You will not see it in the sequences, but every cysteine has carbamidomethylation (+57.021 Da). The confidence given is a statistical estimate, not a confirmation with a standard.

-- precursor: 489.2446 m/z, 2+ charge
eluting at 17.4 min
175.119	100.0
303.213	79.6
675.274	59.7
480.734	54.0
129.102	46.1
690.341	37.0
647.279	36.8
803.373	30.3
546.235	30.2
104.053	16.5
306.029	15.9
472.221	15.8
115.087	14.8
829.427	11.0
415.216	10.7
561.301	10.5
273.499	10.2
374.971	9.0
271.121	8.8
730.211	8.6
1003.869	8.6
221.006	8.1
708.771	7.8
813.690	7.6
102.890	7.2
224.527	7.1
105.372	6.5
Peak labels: y(1) (175.119); y(2) (303.213); y(4) (561.301); y(5) (690.341); b(4) (546.235); b(5) (675.274); b(6) (803.373); y(6)-NH3++ (415.216); b(2)-NH3 (271.121); a(5) (647.279); parent-NH3++ (480.734); imm M (104.053)
Call: MREEEKR
Match confidence: near certain
Calculated mass: 976.4760 Da | Precursor mass error: -1.4 ppm | Intensity explained: 72% | Bond coverage: 5 of 6 | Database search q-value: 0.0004 | From protein: Caldesmon (CALD1, Q05682) | Measured neutral mass: 976.475 Da | Residues the ladder does not order: M1-R2

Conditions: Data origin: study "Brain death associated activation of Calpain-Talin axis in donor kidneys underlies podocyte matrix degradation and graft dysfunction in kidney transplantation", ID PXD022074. Taxonomy: Homo sapiens. Sample details: run type: fraction series; material: kidney cortex biopsy, pooled; fraction: gel slice 06. Protease used: trypsin. The mass spectrometer was Q Exactive HF.